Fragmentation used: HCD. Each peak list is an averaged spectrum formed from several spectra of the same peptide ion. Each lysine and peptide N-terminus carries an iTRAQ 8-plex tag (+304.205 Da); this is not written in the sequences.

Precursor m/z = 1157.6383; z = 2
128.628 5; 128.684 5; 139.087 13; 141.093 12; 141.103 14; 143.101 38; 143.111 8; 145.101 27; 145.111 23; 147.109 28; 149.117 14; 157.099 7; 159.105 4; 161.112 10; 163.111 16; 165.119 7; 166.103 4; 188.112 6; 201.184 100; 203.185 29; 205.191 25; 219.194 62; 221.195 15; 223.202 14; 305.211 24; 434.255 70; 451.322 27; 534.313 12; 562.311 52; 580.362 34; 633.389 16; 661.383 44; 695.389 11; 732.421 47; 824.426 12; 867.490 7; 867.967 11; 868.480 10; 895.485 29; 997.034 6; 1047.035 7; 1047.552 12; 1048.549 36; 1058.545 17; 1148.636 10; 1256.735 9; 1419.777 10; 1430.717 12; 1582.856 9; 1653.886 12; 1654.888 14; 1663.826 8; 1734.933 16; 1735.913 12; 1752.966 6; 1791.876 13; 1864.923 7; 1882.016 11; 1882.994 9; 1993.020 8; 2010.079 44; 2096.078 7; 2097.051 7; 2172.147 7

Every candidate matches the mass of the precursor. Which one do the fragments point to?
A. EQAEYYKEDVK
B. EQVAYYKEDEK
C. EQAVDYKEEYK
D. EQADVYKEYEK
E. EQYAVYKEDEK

B.

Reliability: high, 99%
Peak labels: 451.322 is y1 | 580.362 is y2 | 695.389 is y3 | 824.426 is y4 | 1256.735 is y5 | 1419.777 is y6 | 1582.856 is y7 | 1653.886 is y8 | 1752.966 is y9 | 434.255 is b1 | 562.311 is b2 | 661.383 is b3 | 732.421 is b4 | 895.485 is b5 | 1058.545 is b6 | 1734.933 is b9 | 867.967 is b9++ | 1735.913 is y9-NH3 | 868.480 is y9-NH3++ | 534.313 is a2 | 633.389 is a3 | 867.490 is a5 | 1148.636 is p-H2O++ | 305.211 is intact tag | 1654.888 is y8 isotope